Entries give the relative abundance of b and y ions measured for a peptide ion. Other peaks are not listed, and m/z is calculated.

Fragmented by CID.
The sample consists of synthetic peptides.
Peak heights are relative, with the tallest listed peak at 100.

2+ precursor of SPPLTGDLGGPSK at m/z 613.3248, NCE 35
185.092 7 b2
234.145 1 y2
282.145 4 b3
331.198 2 y3
337.179 1 y7++
388.219 4 y4
395.229 11 b4
416.214 1 y9++
445.241 7 y5
472.756 1 y10++
496.277 14 b5
521.282 81 y11++
553.298 3 b6
558.325 10 y6
569.809 33 y12++
668.325 6 b7
673.352 4 y7
730.373 35 y8
781.409 4 b8
831.421 37 y9
838.430 3 b9
895.452 2 b10
944.505 12 y10
992.505 1 b11
1041.557 100 y11
1079.537 2 b12
1138.610 1 y12

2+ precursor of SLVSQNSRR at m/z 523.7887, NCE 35
175.119 6 y1
201.123 10 b2
300.192 1 b3
330.680 2 y5++
331.220 2 y2
374.196 3 y6++
387.224 2 b4
418.252 2 y3
423.731 7 y7++
436.733 2 b8++
480.273 6 y8++
515.282 100 b5
532.295 1 y4
629.325 3 b6
660.354 3 y5
747.386 4 y6
846.454 4 y7
872.458 14 b8
959.538 1 y8

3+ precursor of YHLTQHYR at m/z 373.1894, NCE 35
151.068 1 b2++
175.119 2 y1
238.124 9 y3++
258.134 1 b4++
301.130 46 b2
302.154 8 y4++
322.164 1 b5++
338.182 16 y2
352.677 17 y5++
390.693 4 b6++
409.219 100 y6++
414.214 5 b3
472.225 1 b7++
475.241 16 y3
477.749 45 y7++
515.261 3 b4
603.300 5 y4
643.320 3 b5
704.347 3 y5
780.379 1 b6
817.432 1 y6

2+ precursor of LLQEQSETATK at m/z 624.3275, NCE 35
227.175 13 b2
248.160 9 y2
319.198 9 y3
355.234 21 b3
382.693 2 y7++
420.245 25 y4
447.214 1 y8++
484.277 18 b4
511.243 100 y9++
549.288 18 y5
567.786 26 y10++
612.335 16 b5
636.320 45 y6
699.367 5 b6
764.378 26 y7
828.410 4 b7
893.421 61 y8
929.457 5 b8
1000.495 5 b9
1021.480 58 y9
1101.542 8 b10
1134.564 1 y10

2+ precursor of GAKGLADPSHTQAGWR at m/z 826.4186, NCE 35
257.161 1 b3
314.182 1 b4
361.198 1 y2
399.211 2 b9++
418.220 2 y3
427.266 5 b5
471.731 1 y8++
489.257 2 y4
498.303 5 b6
520.257 2 y9++
577.771 1 y10++
582.294 1 b12++
613.289 47 y11++
613.330 47 b7
617.315 2 y5
646.323 1 b14++
669.831 3 y12++
698.342 15 y13++
710.383 1 b8
718.363 7 y6
739.363 2 b15++
762.389 16 y14++
797.415 3 b9
797.908 3 y15++
855.422 3 y7
934.474 24 b10
942.454 1 y8
1035.522 2 b11
1039.507 100 y9
1154.534 12 y10
1163.580 2 b12
1225.571 10 y11
1234.617 2 b13
1291.639 1 b14
1338.655 2 y12
1395.676 4 y13
1477.718 2 b15
1523.771 1 y14

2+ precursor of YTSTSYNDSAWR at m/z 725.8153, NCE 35
265.118 21 b2
352.150 3 b3
361.198 21 y2
432.235 12 y3
453.198 4 b4
456.204 1 y7++
499.720 4 y8++
519.267 30 y4
540.230 5 b5
550.244 3 y9++
593.760 33 y10++
634.294 27 y5
644.284 9 y11++
703.293 7 b6
748.337 56 y6
817.336 5 b7
911.401 82 y7
932.363 13 b8
998.433 82 y8
1019.395 3 b9
1090.432 4 b10
1099.480 35 y9
1186.512 100 y10
1276.512 6 b11
1287.560 4 y11

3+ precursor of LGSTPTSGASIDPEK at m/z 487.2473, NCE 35
147.113 16 y1
171.113 1 b2
187.108 9 y3++
258.145 6 b3
276.155 4 y2
301.163 1 y5++
344.679 49 y6++
359.193 3 b4
373.208 10 y3
380.198 1 y7++
408.709 7 y8++
452.225 4 y9++
488.235 1 y4
551.275 3 y11++
557.293 1 b6
601.799 100 y12++
644.325 12 b7
645.315 7 y13++
688.351 7 y6
701.346 1 b8
759.388 1 y7
772.384 1 b9
816.410 4 y8
903.442 6 y9
1004.490 1 y10
1087.527 2 b12
1101.542 1 y11
1184.579 1 b13